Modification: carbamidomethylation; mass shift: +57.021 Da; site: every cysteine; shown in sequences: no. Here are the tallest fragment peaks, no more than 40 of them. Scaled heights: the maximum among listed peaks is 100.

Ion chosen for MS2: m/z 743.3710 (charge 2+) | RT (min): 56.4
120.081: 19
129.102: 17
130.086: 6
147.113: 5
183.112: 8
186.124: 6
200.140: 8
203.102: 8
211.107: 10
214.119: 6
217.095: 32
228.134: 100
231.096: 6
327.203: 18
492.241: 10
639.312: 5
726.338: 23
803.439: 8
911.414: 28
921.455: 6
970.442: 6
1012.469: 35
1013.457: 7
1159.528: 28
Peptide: LNVFTGQSFSSGNK, probability 99%
Mods: none
Molecular formula: C65H100N18O22
Theoretical neutral mass: 1484.7260 Da
Intensity explained: 80%
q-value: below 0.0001
Measured neutral mass: 1484.727 Da
Peak annotations:
147.113,y1
492.241,y5
639.312,y6
726.338,y7
911.414,y9
1012.469,y10
1159.528,y11
228.134,b2
327.203,b3
129.102,y1-H2O
130.086,y1-NH3
211.107,b2-NH3
200.140,a2
186.124,NV-CO internal
214.119,NV internal
120.081,immonium F

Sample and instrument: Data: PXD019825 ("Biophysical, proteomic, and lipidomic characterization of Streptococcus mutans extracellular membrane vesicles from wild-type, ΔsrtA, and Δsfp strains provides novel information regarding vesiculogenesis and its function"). Origin (species): Streptococcus mutans serotype C. Experimental condition: material: cytoplasmic membrane; medium: Terleckyj defined medium; genotype: sfp deletion. For digestion, trypsin was used. These spectra were measured on Q Exactive HF.